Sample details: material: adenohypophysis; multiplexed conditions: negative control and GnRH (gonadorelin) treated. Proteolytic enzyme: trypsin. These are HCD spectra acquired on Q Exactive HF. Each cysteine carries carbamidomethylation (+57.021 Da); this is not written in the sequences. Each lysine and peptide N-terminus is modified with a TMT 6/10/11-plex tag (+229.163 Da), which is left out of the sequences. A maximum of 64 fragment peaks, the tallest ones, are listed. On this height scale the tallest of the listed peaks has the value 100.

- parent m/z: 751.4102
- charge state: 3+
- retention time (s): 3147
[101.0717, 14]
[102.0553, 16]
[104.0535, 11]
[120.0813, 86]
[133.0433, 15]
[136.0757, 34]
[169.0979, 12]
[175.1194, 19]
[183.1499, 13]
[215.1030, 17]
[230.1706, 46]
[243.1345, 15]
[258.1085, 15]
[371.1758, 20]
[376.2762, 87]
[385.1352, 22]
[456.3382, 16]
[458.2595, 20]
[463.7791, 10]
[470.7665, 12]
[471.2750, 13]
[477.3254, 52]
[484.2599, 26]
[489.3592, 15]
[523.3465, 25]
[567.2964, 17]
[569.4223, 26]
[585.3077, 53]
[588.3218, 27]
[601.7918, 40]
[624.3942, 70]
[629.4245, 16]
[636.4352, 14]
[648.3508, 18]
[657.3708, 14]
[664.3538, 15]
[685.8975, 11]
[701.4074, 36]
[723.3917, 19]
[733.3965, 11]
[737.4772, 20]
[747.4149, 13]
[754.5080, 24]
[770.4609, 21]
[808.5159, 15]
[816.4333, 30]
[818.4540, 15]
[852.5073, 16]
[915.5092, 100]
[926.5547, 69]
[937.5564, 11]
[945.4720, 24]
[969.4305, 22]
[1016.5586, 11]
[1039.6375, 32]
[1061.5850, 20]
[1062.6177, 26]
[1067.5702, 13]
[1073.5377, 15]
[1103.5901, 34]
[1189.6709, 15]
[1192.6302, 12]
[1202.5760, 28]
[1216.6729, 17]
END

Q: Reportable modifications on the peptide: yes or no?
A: Modifications to report: none.

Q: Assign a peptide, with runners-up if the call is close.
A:
#1 SDGVLDEQELEALFTK: 0.99

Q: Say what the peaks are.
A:
y1 376.2762
y2 477.3254
y3 624.3942
y4 737.4772
y5 808.5159
y6 937.5564
b4 588.3218
b5 701.4074
b6 816.4333
b7 945.4720
b8 1073.5377
b9 1202.5760
Imm-Q 101.0717
Imm-E 102.0553
Imm-F 120.0813
whole tag 230.1706

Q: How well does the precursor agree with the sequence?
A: +4.4 ppm, based on a calculated m/z of 751.4069.

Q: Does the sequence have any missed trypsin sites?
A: There are none.